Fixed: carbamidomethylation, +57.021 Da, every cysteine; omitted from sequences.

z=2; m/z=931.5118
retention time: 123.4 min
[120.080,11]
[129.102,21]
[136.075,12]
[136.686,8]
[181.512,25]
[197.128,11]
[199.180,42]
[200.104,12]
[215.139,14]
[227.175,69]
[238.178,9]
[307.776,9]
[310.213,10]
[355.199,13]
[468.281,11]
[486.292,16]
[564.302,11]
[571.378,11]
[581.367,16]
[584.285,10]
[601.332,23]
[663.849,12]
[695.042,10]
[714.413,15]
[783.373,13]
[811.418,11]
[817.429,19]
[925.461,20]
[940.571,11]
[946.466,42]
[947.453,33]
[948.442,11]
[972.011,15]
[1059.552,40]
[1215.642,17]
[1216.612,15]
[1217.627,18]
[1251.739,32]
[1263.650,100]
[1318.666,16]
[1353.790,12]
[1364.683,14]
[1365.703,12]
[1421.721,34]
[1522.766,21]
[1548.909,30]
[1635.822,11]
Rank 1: LLLTGTPLQNNLHELW 99%
Modified residues: none | Molecular formula: C86H136N22O24 | Calculated mass: 1861.0098 Da | Precursor error: -0.4 ppm | Matched intensity: 37% | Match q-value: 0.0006 | Peptide ends: one end was not made by the enzyme
Explained peaks:
[120.080,11] none
[129.102,21] none
[136.075,12] none
[136.686,8] none
[181.512,25] none
[197.128,11] none
[199.180,42] a2
[200.104,12] none
[215.139,14] none
[227.175,69] b2
[238.178,9] none
[307.776,9] none
[310.213,10] none
[355.199,13] none
[468.281,11] none
[486.292,16] none
[564.302,11] none
[571.378,11] none
[581.367,16] b6-18
[584.285,10] y4
[601.332,23] none
[663.849,12] none
[695.042,10] none
[714.413,15] none
[783.373,13] none
[811.418,11] y6
[817.429,19] none
[925.461,20] y7
[940.571,11] none
[946.466,42] none
[947.453,33] none
[948.442,11] none
[972.011,15] none
[1059.552,40] none
[1215.642,17] none
[1216.612,15] none
[1217.627,18] none
[1251.739,32] none
[1263.650,100] y10
[1318.666,16] none
[1353.790,12] none
[1364.683,14] y11
[1365.703,12] none
[1421.721,34] y12
[1522.766,21] y13
[1548.909,30] none
[1635.822,11] y14

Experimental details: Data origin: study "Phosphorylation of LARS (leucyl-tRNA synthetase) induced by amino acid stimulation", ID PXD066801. Sample source (organism): Homo sapiens. The sample: strain: HEK293T; material: cells; genotype: overexpression of FLAG-tagged LARS; extract: anti-FLAG affinity purification, in-gel digest of LARS band. Enzyme: trypsin. Source instrument: Orbitrap Eclipse.